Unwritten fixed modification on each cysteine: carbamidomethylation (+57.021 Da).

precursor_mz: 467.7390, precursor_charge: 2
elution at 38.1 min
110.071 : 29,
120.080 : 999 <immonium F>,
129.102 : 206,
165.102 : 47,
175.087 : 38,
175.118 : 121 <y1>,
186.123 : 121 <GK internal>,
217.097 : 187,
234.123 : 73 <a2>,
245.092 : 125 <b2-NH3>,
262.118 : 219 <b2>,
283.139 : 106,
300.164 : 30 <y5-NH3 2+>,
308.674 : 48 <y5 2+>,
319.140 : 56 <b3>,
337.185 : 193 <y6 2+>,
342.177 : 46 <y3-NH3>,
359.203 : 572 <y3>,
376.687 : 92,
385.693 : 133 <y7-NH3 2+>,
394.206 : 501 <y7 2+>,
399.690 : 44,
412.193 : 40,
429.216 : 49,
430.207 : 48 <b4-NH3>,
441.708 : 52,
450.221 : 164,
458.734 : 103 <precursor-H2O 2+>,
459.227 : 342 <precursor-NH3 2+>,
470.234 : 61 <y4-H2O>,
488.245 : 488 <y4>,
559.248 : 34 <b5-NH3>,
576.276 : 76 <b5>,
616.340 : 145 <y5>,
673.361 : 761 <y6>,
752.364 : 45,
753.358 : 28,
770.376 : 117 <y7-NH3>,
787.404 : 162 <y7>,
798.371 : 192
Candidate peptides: {"FNGKEPSR": "99%"}
Elemental formula: C40H63N13O13
Share of listed intensity explained: 81%
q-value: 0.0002
Neutral mass: 933.463 Da
Specificity: one end was not made by the enzyme
Residues the ladder does not order: P6-S7

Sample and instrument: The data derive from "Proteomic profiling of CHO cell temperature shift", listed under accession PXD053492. Sample species: Cricetulus griseus. Recorded for this sample: strain: CHO-K1 (monoclonal antibody producing); material: cells; medium: SFM-II; treatment: 37 °C (no shift). The proteins had been digested by trypsin. Precursors were fragmented using HCD; instrument: Orbitrap Eclipse.